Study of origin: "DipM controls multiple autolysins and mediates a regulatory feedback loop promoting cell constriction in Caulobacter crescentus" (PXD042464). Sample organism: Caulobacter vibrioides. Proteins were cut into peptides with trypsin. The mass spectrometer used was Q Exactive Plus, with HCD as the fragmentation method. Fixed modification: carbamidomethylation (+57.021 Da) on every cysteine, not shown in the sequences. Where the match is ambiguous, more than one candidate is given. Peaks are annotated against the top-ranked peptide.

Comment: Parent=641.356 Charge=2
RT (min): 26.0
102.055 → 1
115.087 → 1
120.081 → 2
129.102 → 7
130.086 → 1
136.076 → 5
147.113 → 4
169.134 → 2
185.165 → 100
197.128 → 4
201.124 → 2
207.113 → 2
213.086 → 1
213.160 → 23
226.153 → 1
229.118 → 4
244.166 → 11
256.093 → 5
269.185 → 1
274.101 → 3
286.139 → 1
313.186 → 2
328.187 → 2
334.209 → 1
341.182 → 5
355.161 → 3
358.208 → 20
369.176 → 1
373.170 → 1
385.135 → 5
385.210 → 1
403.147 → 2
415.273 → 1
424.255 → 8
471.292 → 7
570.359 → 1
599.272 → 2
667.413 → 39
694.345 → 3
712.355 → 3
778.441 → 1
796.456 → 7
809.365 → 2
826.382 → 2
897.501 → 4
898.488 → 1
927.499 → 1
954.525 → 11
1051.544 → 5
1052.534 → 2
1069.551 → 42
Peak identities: 102.055 immonium E, 129.102 y1-18, 130.086 y1-17, 147.113 y1, 169.134 internal PV-28, 185.165 a2, 197.128 internal PV, 201.124 internal ID-28, 213.160 b2, 226.153 y2-18, 229.118 internal ID, 244.166 y2, 256.093 internal DGT-18, 274.101 internal DGT, 286.139 internal IDG, 328.187 b3, 334.209 y6^2, 341.182 y3-17, 358.208 y3, 385.210 b4, 403.147 internal DGTE, 424.255 internal PVIN, 471.292 y4, 570.359 y5, 667.413 y6, 694.345 b7-18, 712.355 b7, 778.441 y7-18, 796.456 y7, 897.501 y8, 954.525 y9, 1051.544 y10-18, 1052.534 y10-17, 1069.551 y10
Peptide call: VIDGTEPVINPK
Probability correct: 99%
Mods: none; Matched intensity: 91%; Cleavages seen: 10 of 11; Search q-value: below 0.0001; Protein's organism: Caulobacter vibrioides; Residues the ladder does not order: V1-I2